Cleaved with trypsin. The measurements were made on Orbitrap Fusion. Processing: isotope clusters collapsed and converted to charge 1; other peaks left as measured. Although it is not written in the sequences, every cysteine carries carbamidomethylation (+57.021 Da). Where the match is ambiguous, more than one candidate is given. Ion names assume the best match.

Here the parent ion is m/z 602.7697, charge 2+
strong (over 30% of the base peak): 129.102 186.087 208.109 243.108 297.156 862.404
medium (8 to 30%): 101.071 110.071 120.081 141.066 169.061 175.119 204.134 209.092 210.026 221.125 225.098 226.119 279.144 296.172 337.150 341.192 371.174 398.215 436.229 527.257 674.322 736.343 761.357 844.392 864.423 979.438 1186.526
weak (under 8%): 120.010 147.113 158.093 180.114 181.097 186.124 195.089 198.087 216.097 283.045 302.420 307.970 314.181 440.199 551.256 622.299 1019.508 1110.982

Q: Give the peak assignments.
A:
y1 +R 175.119
y3 +NF 436.229
y4 +D 551.256
y5 +A 622.299
y6 +N 736.343
y8 +QD 979.438
b2 +QP 226.119
y1-NH3 158.093
b2-H2O 208.109
b2-NH3 209.092
b3-NH3 337.150
a1 101.071
imm(F) 120.081

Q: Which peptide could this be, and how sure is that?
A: QPQDNADNFR (99%)

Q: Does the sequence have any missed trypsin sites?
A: None.